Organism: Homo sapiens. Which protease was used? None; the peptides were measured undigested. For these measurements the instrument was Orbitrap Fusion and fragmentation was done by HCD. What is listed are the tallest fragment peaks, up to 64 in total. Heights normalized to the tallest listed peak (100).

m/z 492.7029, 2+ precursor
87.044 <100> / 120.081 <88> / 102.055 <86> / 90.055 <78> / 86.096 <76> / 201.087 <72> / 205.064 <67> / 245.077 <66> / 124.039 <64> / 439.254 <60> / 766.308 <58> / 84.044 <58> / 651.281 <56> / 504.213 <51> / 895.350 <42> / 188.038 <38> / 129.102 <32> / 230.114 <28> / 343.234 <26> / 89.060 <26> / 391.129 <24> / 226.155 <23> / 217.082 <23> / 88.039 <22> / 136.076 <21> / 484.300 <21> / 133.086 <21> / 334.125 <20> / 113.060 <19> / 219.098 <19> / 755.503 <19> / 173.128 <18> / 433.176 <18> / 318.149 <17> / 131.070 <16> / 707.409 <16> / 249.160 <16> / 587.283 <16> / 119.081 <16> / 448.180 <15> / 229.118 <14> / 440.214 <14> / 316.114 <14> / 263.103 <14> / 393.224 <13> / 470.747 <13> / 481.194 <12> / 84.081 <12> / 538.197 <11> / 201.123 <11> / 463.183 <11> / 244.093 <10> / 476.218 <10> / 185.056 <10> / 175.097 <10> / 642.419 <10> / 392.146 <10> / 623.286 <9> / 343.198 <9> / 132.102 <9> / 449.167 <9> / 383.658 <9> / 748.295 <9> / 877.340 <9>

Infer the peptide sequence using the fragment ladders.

Precursor: m/z 492.7029; charge: 2+; neutral mass: 983.391 Da.

y series | from C-terminus | start H2O + H+ (19.018):
y1 90.055: +71.037 = A
y2 219.098: +129.043 = E
y3 334.125: +115.027 = D
y4 481.194: +147.069 = F
Gap from the last y ion to MH+: 503.20 = a gap of unknown composition

The b ions, taken from the N-terminus, build up from a proton (1.007):
b2 205.064: +204.057 = a mass that would fit C + T, or G + M(+15.99)
b3 318.149: +113.085 = L/I
b4 433.176: +115.027 = D
b5 504.213: +71.037 = A
b6 651.281: +147.068 = F
b7 766.308: +115.027 = D
b8 895.350: +129.042 = E
Last b ion to MH+ minus water: 71.04 = A

So far the sequence reads {204.057}LDAFDEA, with masses in place of the unread parts. Read L as L or I.

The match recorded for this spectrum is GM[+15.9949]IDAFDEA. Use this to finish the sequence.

204.057: GM[+15.9949], 204.057 by calculation
Peptide mass: 983.391 Da (calculated).

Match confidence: high
Fragment assignments: y1 (90.055) | y2 (219.098) | y3 (334.125) | y4 (481.194) | b2 (205.064) | b3 (318.149) | b4 (433.176) | b5 (504.213) | b6 (651.281) | b7 (766.308) | b8 (895.350) | y2-H2O (201.087) | y3-H2O (316.114) | y4-H2O (463.183) | b5-CH4SO (440.214) | b6-CH4SO (587.283) | b7-H2O (748.295) | b8-H2O (877.340) | a5 (476.218) | a6 (623.286) | internal-FDE (392.146) | internal-DAFD (449.167) | immonium E-H2O (84.044) | immonium L/I (86.096) | immonium D (88.039) | immonium E (102.055) | immonium F (120.081)
Probable co-eluting peptide: TQILSVPKV (2+), giving b2 (230.114) | b3 (343.198) | y3 (343.234) | y6 (642.419) | y7 (755.503)